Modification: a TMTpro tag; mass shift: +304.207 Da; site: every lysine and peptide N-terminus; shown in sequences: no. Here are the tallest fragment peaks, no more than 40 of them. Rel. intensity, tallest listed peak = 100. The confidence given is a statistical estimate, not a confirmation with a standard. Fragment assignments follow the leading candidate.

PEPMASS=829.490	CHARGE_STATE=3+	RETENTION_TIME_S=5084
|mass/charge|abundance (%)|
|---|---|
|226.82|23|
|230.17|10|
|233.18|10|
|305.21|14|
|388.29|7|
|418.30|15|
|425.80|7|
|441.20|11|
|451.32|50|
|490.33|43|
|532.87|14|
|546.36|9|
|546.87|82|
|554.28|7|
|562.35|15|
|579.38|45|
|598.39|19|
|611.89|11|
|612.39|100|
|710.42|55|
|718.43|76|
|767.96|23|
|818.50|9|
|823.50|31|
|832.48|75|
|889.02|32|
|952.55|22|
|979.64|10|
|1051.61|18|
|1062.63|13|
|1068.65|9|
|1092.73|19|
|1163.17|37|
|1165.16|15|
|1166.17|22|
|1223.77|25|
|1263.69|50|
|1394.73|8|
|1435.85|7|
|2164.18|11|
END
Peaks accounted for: 451.32 = y1; 579.38 = y2; 710.42 = y3; 823.50 = y4; 952.55 = y5; 1051.61 = y6; 1263.69 = y8; 1394.73 = y9; 418.30 = b1; 425.80 = b2^2+; 979.64 = b3; 490.33 = b3^2+; 1092.73 = b4; 546.87 = b4^2+; 1223.77 = b5; 612.39 = b5^2+; 1435.85 = b7; 718.43 = b7^2+; 767.96 = b8^2+; 832.48 = b9^2+; 889.02 = b10^2+; 562.35 = y2-NH3; 441.20 = int(PDVE); 554.28 = int(PDVEL); 305.21 = intact tag
Candidates, best first:
1. LKELMPDVELMQK [99%]
Modifications: only the fixed ones
Molecular formula: C93[13C]21H195N19[15N]6O30S2
Matched intensity: 79%
Backbone bonds with an ion: 11 of 12
Neutral mass: 2485.448 Da
Order taken from the database: P6-D7

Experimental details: enzyme=trypsin. Instrument: Orbitrap Fusion Lumos.